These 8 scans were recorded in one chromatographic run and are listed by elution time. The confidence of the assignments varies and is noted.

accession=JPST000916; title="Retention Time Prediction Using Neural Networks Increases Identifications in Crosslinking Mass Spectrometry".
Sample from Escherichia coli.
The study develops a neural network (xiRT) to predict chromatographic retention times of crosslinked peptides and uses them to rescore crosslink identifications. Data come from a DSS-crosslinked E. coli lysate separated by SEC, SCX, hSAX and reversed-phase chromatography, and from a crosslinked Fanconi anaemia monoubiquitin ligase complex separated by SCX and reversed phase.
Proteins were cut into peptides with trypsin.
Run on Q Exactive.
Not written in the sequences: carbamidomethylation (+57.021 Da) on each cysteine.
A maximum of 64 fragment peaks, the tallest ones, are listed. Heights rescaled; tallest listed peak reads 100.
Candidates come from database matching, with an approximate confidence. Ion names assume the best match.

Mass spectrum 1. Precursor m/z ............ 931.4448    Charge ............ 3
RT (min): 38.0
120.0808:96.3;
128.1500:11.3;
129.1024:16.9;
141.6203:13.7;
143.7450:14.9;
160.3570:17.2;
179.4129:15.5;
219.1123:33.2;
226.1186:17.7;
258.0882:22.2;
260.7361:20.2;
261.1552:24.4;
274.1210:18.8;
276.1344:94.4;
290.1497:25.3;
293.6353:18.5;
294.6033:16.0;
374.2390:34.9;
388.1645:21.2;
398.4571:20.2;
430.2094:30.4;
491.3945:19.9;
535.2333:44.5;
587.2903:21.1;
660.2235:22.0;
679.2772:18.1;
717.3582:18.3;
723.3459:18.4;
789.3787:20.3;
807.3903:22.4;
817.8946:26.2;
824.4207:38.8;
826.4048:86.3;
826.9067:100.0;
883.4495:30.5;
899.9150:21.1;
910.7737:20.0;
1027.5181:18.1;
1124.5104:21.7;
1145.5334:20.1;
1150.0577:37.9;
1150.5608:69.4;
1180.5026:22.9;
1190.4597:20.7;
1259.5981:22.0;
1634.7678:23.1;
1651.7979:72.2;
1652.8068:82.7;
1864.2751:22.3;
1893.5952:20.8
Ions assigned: 261.1552 y2, 374.2390 y3, 1651.7979 y14, 826.4048 y14(2+), 1027.5181 y18(2+), 1150.0577 y21(2+), 276.1344 b3, 129.1024 y1-H2O, 1634.7678 y14-NH3, 817.8946 y14-NH3(2+), 430.2094 b5-CH4SO, 274.1210 internal MAA, 290.1497 internal AFA, 120.0808 imm F, 826.9067 y14(2+) 13C, 1150.5608 y21(2+) 13C, 1652.8068 y14 13C
Proposed peptide: GAFAM[Oxidation]GGMAAFIPSKDEEHNNQVLNK
Confidence in the match: 60%

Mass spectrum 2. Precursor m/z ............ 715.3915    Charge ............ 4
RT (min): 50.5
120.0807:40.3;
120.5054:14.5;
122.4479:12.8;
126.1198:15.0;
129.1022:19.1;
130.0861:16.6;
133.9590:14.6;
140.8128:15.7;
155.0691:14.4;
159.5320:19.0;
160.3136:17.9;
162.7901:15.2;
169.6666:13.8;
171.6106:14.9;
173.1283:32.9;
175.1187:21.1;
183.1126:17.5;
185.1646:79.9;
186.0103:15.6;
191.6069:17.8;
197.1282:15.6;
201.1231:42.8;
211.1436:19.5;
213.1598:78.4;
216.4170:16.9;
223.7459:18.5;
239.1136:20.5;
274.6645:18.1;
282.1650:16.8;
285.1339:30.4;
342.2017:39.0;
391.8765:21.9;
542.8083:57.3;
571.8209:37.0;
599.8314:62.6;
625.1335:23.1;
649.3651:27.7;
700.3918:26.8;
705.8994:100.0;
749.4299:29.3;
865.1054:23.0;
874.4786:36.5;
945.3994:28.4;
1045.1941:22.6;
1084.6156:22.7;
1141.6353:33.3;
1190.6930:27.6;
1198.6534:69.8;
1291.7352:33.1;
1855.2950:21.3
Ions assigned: 874.4786 y8, 1084.6156 y10, 542.8083 y10(2+), 1141.6353 y11, 1198.6534 y12, 599.8314 y12(2+), 649.3651 y13(2+), 749.4299 y15(2+), 213.1598 b2, 342.2017 b3, 129.1022 y1-H2O, 130.0861 y1-NH3, 185.1646 a2, 173.1283 internal VT-CO, 183.1126 internal VT-H2O, 201.1231 internal VT, 211.1436 internal PL, 120.0807 imm F
Proposed peptide: VLEVQGMKVFTEVTVGGPLSNNKGINK
Confidence in the match: 90%

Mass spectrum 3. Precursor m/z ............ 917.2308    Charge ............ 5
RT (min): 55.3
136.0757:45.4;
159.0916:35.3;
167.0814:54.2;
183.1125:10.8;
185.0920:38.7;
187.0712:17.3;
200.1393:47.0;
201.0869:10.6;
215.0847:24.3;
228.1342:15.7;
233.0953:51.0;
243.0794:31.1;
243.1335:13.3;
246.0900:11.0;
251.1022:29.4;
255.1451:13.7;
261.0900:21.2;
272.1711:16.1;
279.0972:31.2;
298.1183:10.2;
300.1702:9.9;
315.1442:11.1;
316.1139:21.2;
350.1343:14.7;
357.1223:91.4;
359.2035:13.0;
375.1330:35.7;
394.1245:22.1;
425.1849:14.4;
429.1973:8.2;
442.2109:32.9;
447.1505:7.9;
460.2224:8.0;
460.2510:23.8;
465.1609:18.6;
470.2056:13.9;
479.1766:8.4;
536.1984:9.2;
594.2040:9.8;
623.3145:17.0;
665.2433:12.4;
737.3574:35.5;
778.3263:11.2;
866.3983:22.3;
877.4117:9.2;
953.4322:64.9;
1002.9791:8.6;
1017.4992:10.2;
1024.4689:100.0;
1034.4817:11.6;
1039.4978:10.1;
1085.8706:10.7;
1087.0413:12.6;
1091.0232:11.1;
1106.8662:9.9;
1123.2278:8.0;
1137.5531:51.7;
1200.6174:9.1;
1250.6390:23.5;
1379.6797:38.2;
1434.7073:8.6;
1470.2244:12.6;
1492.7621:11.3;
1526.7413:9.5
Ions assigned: 272.1711 y2, 359.2035 y3, 460.2510 y4, 623.3145 y5, 737.3574 y6, 866.3983 y7, 953.4322 y8, 1024.4689 y9, 1137.5531 y10, 1250.6390 y11, 1379.6797 y12, 1492.7621 y13, 261.0900 b2, 375.1330 b3, 255.1451 y2-NH3, 243.0794 b2-H2O, 357.1223 b3-H2O, 470.2056 b4-H2O, 233.0953 a2, 167.0814 internal SP-H2O, 185.0920 internal SP, 187.0712 internal AD, 200.1393 internal NI-CO, 201.0869 internal AE, 228.1342 internal NI, 243.1335 internal EL, 246.0900 internal MN, 251.1022 internal DY-CO, 279.0972 internal DY, 300.1702 internal LW, 315.1442 internal WQ, 316.1139 internal DAE, 350.1343 internal ADY, 394.1245 internal DYD, 429.1973 internal DAEL, 465.1609 internal ADYD, 479.1766 internal YDAE, 136.0757 imm Y, 159.0916 imm W
Proposed peptide: EMNIADYDAELWQAM[Oxidation]EQEKVRQEEHIELIASENYTSPR
Confidence in the match: 90%

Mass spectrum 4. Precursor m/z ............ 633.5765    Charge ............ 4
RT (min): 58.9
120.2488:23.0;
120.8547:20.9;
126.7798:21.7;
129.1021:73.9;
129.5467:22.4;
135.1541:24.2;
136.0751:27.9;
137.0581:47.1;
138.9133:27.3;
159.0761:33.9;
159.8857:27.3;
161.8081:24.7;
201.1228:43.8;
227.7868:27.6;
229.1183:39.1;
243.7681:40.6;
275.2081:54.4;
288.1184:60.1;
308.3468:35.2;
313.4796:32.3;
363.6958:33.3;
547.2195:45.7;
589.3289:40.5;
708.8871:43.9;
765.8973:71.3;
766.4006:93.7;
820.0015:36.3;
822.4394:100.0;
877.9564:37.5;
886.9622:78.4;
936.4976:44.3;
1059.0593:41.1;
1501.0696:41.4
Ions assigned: 275.2081 y2, 765.8973 y13(2+), 822.4394 y14(2+), 886.9622 y15(2+), 936.4976 y16(2+), 547.2195 b6, 129.1021 y1-H2O, 877.9564 y15-H2O(2+), 288.1184 internal ASE, 136.0751 imm Y, 766.4006 y13(2+) 13C
Proposed peptide: GASEAMIVELDNNLSHYAEVIKK
Confidence in the match: 90%

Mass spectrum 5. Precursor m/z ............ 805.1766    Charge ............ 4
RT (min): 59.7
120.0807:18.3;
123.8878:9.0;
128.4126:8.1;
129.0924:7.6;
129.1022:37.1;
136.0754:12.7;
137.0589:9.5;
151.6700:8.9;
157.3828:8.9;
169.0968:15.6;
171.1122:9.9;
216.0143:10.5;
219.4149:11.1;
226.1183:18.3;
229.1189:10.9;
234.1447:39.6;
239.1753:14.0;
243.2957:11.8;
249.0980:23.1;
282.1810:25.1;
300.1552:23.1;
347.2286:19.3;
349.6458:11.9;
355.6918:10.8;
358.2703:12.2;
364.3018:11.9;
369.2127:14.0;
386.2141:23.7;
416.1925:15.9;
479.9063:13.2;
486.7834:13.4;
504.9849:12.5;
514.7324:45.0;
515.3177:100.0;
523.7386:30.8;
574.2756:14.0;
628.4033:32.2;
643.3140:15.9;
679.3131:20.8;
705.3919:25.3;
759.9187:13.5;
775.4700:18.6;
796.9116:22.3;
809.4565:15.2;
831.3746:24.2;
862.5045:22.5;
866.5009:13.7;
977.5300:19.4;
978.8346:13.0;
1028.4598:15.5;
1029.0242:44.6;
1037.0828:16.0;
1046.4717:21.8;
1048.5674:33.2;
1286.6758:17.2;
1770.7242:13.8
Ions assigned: 234.1447 y2, 347.2286 y3, 515.3177 y5, 628.4033 y6, 775.4700 y7, 862.5045 y8, 977.5300 y9, 1048.5674 y10, 1037.0828 y19(2+), 386.2141 b3, 831.3746 b7, 416.1925 b7(2+), 1046.4717 b9, 523.7386 b9(2+), 1029.0242 b18(2+), 129.1022 y1-H2O, 1028.4598 b9-H2O, 514.7324 b9-H2O(2+), 679.3131 b12-H2O(2+), 169.0968 internal PA, 229.1189 internal VE, 282.1810 internal LPA, 300.1552 internal IAD, 369.2127 internal PALS, 120.0807 imm F
Proposed peptide: TQRPSTCNTVETLLVNKNIADSFLPALSK
Confidence in the match: 90%

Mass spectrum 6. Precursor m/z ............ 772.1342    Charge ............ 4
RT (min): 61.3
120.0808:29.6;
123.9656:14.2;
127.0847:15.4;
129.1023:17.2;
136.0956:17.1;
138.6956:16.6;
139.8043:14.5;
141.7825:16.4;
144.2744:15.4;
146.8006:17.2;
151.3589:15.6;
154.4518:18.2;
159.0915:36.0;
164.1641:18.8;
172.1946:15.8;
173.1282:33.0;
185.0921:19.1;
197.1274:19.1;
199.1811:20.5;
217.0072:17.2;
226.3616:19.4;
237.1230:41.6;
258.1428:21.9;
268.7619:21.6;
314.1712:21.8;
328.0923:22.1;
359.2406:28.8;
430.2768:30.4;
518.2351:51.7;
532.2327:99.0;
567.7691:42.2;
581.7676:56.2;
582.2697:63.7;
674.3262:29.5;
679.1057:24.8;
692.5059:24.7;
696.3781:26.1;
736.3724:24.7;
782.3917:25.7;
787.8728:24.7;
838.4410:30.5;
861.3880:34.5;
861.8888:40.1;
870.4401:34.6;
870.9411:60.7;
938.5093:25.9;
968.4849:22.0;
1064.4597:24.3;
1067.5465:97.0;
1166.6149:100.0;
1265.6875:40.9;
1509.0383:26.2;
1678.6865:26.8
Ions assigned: 359.2406 y3, 430.2768 y4, 696.3781 y6, 938.5093 y8, 1067.5465 y9, 1166.6149 y10, 1265.6875 y11, 870.4401 y17(2+), 532.2327 b9(2+), 581.7676 b10(2+), 787.8728 b16(2+), 861.3880 b17(2+), 838.4410 y17-CH4SO(2+), 237.1230 a2, 120.0808 imm F, 582.2697 b10(2+) 13C, 861.8888 b17(2+) 13C, 870.9411 y17(2+) 13C
Proposed peptide: TYDAHRDGFVIAGGGGM[Oxidation]VVVEELEHALAR
Confidence in the match: 90%

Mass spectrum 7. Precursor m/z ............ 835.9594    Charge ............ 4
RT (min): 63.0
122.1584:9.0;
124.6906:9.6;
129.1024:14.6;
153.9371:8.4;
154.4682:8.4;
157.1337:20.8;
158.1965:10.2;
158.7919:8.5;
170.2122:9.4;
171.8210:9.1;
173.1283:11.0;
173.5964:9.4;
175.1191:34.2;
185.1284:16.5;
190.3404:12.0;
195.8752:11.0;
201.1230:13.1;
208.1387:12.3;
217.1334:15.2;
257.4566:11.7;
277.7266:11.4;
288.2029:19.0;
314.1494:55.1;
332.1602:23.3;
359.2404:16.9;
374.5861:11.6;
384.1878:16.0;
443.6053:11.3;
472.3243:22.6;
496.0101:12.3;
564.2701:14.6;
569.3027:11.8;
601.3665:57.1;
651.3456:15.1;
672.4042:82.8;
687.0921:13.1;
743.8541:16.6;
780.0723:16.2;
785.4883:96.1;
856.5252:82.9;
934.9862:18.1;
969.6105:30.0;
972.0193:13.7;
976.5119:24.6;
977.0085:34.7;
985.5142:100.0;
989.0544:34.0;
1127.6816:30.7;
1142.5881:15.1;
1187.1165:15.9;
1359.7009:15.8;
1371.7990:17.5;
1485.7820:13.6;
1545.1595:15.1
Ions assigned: 175.1191 y1, 288.2029 y2, 359.2404 y3, 472.3243 y4, 601.3665 y5, 672.4042 y6, 785.4883 y7, 856.5252 y8, 969.6105 y9, 1127.6816 y11, 1371.7990 y13, 1485.7820 b15, 934.9862 b19(2+), 985.5142 b20(2+), 564.2701 b12-H2O(2+), 976.5119 b20-H2O(2+), 977.0085 b20-NH3(2+), 157.1337 internal AL-CO, 185.1284 internal AL, 314.1494 internal PFS-H2O, 332.1602 internal PFS, 384.1878 internal PASQ
Proposed peptide: KAGPALAAGCTM[Oxidation]VLKPASQTPFSALALAELAIR
Confidence in the match: 90%

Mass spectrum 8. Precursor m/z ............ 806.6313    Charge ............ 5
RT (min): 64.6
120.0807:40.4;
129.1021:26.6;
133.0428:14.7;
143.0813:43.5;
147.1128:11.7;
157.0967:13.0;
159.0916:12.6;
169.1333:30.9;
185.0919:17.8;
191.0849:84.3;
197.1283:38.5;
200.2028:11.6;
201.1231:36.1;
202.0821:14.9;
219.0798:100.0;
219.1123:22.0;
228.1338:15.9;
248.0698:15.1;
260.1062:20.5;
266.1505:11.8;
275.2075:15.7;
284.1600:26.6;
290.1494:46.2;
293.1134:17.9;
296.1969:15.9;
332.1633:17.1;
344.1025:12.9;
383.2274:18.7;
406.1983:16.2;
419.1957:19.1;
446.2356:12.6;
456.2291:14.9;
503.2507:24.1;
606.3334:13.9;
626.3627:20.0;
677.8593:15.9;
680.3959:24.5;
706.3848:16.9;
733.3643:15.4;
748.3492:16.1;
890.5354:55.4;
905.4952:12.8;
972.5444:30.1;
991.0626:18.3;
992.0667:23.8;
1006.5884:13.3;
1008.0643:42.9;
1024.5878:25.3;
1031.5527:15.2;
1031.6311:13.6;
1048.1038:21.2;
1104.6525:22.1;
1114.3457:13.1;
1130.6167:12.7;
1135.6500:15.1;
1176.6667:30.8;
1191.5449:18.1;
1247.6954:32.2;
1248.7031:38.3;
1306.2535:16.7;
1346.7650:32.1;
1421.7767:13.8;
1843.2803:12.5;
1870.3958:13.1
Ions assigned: 147.1128 y1, 275.2075 y2, 680.3959 y5, 890.5354 y7, 1176.6667 y10, 1247.6954 y11, 1346.7650 y12, 991.0626 y18(2+), 1306.2535 y24(2+), 219.0798 b2, 332.1633 b3, 419.1957 b4, 129.1021 y1-H2O, 191.0849 a2, 228.1338 internal VAG, 266.1505 internal SPV-H2O, 284.1600 internal SPV, 296.1969 internal PVV, 383.2274 internal SPVV, 406.1983 internal LYE, 456.2291 internal PVVC, 503.2507 internal PLYE, 120.0807 imm F, 133.0428 imm C(cam), 1248.7031 y11 13C
Proposed peptide: SMISPVVCSNIDDFSGLIIKAQGHIVAGQTPLYEIKK
Confidence in the match: 90%